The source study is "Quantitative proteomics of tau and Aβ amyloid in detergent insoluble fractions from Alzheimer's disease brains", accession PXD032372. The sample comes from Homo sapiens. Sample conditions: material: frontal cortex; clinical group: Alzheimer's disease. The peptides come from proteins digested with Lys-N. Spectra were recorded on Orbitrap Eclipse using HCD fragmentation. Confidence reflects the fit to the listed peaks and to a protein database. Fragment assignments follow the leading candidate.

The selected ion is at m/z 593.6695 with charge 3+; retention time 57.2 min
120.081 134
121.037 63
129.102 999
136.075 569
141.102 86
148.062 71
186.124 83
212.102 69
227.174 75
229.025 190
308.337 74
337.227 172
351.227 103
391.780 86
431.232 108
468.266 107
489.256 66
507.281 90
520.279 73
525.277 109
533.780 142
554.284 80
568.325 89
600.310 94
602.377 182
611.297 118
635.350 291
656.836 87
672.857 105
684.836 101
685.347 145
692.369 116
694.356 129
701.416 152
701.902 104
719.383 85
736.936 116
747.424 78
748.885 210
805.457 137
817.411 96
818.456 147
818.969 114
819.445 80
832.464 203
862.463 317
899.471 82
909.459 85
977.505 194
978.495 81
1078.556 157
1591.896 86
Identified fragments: 635.350 (y5); 805.457 (y7); 977.505 (y9); 489.256 (y9++); 1078.556 (y10); 602.377 (b5); 351.227 (b6++); 832.464 (b15++); 507.281 (b10-H2O++); 120.081 (immonium F); 136.075 (immonium Y)
Proposed peptide: KARFVVTDGGITRVYP - firm, 99%
Elemental formula: C81H131N23O22
Calculated mass: 1777.9839 Da
Matched intensity: 28%
Cleavages seen: 6 of 15
From protein: Voltage-dependent calcium channel subunit alpha-2/delta-1 (CACNA2D1, P54289)
Organism: Homo sapiens
Precursor neutral mass: 1777.987 Da
Residues whose order the peaks leave open: K1-V5, D8-G9, G10-I11, T12-Y15